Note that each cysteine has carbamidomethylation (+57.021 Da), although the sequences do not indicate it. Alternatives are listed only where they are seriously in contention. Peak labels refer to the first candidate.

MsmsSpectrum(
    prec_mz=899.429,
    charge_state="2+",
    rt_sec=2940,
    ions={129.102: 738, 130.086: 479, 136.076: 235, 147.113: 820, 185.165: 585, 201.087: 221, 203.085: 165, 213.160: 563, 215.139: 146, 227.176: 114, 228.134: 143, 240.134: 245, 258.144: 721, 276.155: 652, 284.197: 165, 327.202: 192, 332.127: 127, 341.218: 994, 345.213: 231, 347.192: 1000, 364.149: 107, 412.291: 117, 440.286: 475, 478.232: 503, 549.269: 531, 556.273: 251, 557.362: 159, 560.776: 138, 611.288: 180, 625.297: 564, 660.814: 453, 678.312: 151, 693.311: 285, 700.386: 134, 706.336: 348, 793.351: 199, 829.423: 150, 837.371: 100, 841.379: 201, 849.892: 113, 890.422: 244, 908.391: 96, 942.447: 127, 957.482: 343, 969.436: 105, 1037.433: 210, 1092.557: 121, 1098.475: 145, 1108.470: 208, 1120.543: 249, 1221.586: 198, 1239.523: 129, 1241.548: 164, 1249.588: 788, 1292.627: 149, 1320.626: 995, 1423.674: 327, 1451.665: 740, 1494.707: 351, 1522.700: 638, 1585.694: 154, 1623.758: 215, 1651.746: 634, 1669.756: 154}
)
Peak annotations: y1 147.113, y2 276.155, y3 347.192, y4 478.232, y5 549.269, y6 678.312, y7 841.379, y8 969.436, y9 1098.475, y11(2+) 693.311, y13 1585.694, y13(2+) 793.351, y14(2+) 849.892, b2 213.160, b3 284.197, b6 700.386, b7 829.423, b8 957.482, b9 1120.543, b9(2+) 560.776, b10 1249.588, b10(2+) 625.297, b11 1320.626, b11(2+) 660.814, b12 1451.665, b13 1522.700, b14 1651.746, y1-H2O 129.102, y1-NH3 130.086, y2-H2O 258.144, a2 185.165, a10 1221.586, a11 1292.627, a12 1423.674, a13 1494.707, a14 1623.758, prec-H2O(2+) 890.422, int AE 201.087, int AM 203.085, int AEM 332.127, int YEA 364.149, imm. Y 136.076
Sequences that fit:
  VLAEMREQYEAMAEK [99%]
Calculated monoisotopic mass: 1796.8437 Da
Backbone bonds with an ion: 13 of 14
Protein: Keratin, type I cytoskeletal 15 (KRT15, P19012)

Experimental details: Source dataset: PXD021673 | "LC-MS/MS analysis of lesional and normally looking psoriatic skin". Derived from Homo sapiens. Enzyme: trypsin. Spectra from Q Exactive, fragmentation method HCD.